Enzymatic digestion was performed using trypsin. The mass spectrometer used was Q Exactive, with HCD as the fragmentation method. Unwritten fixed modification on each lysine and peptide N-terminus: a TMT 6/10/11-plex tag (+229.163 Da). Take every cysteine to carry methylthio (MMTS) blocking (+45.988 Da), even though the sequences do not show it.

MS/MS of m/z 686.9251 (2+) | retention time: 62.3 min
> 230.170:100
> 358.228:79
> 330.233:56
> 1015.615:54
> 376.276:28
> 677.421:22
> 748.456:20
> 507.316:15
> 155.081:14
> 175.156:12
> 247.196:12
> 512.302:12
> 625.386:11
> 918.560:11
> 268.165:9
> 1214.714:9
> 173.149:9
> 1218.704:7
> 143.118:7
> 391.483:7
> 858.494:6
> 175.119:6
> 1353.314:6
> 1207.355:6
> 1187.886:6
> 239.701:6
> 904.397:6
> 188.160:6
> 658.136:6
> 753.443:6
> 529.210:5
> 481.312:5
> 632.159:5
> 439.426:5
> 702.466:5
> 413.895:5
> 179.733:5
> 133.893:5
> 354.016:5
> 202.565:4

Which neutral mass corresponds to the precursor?
With 1.00728 as the proton mass, (m/z − 1.00728) × 2 = 1371.836 Da.

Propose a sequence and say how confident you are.
QPGIAGLMK (prob. 99%)

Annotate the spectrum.
y1 +K = 376.276, y2 +M = 507.316, y4 +GL = 677.421, y5 +A = 748.456, y7 +GI = 918.560, y8 +P = 1015.615, b1 +Q = 358.228, b3 +PG = 512.302, b4 +I = 625.386, b6 +AG = 753.443, a1 = 330.233, internal PG = 155.081, internal PGI = 268.165, tag ion = 230.170